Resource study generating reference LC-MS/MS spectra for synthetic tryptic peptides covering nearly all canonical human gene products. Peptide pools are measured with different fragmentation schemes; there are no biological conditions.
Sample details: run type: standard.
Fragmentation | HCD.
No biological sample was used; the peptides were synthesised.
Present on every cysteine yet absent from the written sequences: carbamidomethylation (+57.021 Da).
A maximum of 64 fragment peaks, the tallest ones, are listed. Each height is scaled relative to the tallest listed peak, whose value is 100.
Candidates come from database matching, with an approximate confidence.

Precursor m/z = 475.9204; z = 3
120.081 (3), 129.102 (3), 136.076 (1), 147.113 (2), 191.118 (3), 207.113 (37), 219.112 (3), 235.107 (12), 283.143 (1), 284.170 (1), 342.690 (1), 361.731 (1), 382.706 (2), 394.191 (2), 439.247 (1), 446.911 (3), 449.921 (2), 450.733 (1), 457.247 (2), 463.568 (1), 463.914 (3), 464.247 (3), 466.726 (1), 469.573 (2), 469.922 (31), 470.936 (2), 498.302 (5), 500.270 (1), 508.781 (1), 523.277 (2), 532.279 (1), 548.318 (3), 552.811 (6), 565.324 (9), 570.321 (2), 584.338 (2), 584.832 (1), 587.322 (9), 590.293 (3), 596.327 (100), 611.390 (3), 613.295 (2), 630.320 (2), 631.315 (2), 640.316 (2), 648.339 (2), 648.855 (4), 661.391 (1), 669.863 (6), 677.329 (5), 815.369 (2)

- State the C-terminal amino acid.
  K = lysine.

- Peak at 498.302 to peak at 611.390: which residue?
  It works out to 113.088, which fits leucine or isoleucine (L/I) (residue mass 113.084).

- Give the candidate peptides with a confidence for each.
  SFSSRSYLTIHK
How sure: confident, 99%

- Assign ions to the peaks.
  120.081 -> immonium F | 129.102 -> y1-H2O+ | 136.076 -> immonium Y | 147.113 -> y1+ | 207.113 -> a2+ | 235.107 -> b2+ | 283.143 -> b5++ | 284.170 -> y2+ | 446.911 -> y11+++ | 469.922 -> precursor-H2O+++ | 498.302 -> y4+ | 552.811 -> y9++ | 587.322 -> y10-H2O++ | 596.327 -> y10++ | 611.390 -> y5+ | 631.315 -> b11-H2O++ | 640.316 -> b11++ | 669.863 -> y11++ | 815.369 -> b7+